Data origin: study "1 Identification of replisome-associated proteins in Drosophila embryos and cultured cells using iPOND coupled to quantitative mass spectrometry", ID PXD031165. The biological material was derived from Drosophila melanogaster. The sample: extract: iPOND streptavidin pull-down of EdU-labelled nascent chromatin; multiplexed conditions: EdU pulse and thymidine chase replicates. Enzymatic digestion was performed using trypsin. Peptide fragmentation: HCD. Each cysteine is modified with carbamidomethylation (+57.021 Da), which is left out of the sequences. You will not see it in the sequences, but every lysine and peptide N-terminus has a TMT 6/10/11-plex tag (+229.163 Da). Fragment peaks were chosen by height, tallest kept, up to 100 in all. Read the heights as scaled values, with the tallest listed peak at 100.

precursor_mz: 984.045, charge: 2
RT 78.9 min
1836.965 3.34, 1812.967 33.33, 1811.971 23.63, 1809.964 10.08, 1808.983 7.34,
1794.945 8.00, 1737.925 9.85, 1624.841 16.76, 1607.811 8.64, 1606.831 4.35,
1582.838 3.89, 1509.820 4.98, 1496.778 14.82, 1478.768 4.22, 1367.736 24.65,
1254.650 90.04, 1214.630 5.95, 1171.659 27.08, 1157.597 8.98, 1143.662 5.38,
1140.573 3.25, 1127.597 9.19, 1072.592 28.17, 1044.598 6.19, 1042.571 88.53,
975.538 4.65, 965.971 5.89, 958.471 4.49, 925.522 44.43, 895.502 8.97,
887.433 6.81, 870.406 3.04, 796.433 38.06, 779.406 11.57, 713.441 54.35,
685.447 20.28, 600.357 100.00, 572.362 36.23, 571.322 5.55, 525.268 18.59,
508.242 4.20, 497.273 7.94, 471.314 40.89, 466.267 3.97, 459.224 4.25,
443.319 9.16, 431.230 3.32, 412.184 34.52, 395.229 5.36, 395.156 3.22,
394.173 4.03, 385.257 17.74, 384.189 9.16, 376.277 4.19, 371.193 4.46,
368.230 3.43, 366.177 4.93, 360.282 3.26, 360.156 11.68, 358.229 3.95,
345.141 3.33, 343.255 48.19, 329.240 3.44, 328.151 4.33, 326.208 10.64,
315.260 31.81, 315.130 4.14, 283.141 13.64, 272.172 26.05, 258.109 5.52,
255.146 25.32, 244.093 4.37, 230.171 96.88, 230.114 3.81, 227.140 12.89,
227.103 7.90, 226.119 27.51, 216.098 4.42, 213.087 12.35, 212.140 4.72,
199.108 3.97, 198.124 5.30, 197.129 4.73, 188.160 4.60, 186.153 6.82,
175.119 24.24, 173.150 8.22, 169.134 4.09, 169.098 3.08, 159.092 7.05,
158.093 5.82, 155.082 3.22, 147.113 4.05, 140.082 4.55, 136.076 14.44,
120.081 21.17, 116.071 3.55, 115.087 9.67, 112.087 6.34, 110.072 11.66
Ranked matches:
1) LQELPDFVPQGEIPR, probability 99%
Formula: C87[13C]4H144N21[15N]O26
Theoretical neutral mass: 1966.0727 Da
Cleavages seen: 12 of 14
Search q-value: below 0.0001
From protein: DNA replication licensing factor Mcm5 (Mcm5, Q9VGW6)
Position in protein: 224-238
Taxon: Drosophila melanogaster
Order taken from the database: P9-Q10, G11-E12
Fragment annotation: [(112.087, "imm. R-NH3"), (120.081, "imm. F"), (158.093, "y1-NH3"), (169.134, "internal VP-CO"), (175.119, "y1"), (197.129, "internal VP"), (198.124, "internal PQ-CO"), (213.087, "internal PD"), (226.119, "internal PQ"), (230.114, "internal QE-CO"), (230.171, "tag ion"), (255.146, "y2-NH3"), (258.109, "internal QE"), (272.172, "y2"), (283.141, "internal PQG"), (315.130, "internal QGE"), (315.260, "a1"), (343.255, "b1"), (360.156, "internal PDF"), (368.230, "y3-NH3"), (371.193, "internal QEL"), (385.257, "y3"), (412.184, "internal PQGE"), (443.319, "a2"), (459.224, "internal PDFV"), (471.314, "b2"), (497.273, "y4-NH3"), (525.268, "internal PQGEI"), (571.322, "y5"), (572.362, "a3"), (600.357, "b3"), (685.447, "a4"), (713.441, "b4"), (779.406, "y7-NH3"), (796.433, "y7"), (895.502, "y8"), (925.522, "b6"), (975.538, "precursor-NH3++"), (1042.571, "y9"), (1044.598, "a7"), (1072.592, "b7"), (1140.573, "y10-NH3"), (1143.662, "a8"), (1157.597, "y10"), (1171.659, "b8"), (1254.650, "y11"), (1367.736, "y12"), (1478.768, "y13-H2O"), (1496.778, "y13"), (1582.838, "b12"), (1606.831, "y14-H2O"), (1607.811, "y14-NH3"), (1624.841, "y14")]